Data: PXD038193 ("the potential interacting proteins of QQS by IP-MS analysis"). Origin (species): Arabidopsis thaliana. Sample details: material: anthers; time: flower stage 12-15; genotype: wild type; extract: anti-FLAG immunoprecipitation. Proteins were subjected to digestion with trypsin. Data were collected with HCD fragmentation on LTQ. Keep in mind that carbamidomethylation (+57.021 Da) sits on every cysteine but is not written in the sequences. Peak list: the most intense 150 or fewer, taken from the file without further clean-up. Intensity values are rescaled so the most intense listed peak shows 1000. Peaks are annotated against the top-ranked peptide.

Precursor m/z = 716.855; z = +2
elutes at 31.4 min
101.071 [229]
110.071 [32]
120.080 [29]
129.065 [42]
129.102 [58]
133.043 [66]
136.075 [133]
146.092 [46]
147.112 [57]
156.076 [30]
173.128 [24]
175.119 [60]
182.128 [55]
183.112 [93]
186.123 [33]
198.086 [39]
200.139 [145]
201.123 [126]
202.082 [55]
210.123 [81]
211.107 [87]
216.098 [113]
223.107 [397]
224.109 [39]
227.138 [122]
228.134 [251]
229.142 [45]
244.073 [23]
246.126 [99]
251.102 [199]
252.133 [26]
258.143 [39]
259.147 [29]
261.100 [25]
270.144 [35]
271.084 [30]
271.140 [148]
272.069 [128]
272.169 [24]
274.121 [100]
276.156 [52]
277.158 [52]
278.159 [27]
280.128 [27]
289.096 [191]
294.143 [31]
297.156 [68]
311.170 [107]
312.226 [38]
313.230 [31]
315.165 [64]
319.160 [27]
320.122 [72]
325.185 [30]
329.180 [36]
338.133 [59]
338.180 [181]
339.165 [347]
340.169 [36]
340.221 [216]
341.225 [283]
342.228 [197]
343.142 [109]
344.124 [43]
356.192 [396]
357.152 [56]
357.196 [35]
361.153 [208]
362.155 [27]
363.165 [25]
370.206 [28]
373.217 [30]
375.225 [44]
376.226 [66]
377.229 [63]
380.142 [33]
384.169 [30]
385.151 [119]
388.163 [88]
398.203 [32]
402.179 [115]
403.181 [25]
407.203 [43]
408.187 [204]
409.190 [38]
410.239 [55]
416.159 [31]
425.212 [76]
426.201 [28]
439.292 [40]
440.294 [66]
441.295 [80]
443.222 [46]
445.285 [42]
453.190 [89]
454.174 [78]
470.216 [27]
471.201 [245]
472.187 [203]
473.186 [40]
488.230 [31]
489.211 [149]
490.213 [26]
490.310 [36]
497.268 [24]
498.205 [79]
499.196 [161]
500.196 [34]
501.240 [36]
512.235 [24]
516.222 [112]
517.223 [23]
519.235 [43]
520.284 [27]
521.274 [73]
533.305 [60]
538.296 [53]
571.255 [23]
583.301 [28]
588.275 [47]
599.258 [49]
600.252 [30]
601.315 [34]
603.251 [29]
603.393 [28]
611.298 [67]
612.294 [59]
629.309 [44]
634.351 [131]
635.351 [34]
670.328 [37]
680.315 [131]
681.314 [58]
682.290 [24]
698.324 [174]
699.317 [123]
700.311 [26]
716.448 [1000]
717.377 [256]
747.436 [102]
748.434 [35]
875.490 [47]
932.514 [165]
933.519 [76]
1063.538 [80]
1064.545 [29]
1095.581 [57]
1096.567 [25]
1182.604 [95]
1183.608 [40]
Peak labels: 175.119 (y1 +R) | 533.305 (y5) | 634.351 (y6 +T) | 747.436 (y7 +L) | 875.490 (y8 +Q) | 932.514 (y9 +G) | 1095.581 (y10 +Y) | 1182.604 (y11 +S) | 251.102 (b2 +SY) | 338.133 (b3 +S) | 583.301 (y11-NH3²⁺) | 320.122 (b3-H2O) | 223.107 (a2) | 101.071 (imm. Q) | 136.075 (imm. Y) | 224.109 (a2+i) | 635.351 (y6+i) | 748.434 (y7+i) | 933.519 (y9+i) | 1183.608 (y11+i)
Match: SYSYGQLTSSALR [confident]
Modified residues: none; Matched intensity: 16%; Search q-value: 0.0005; Neutral mass: 1431.695 Da; Residues the ladder does not order: S1-Y2, S9-L12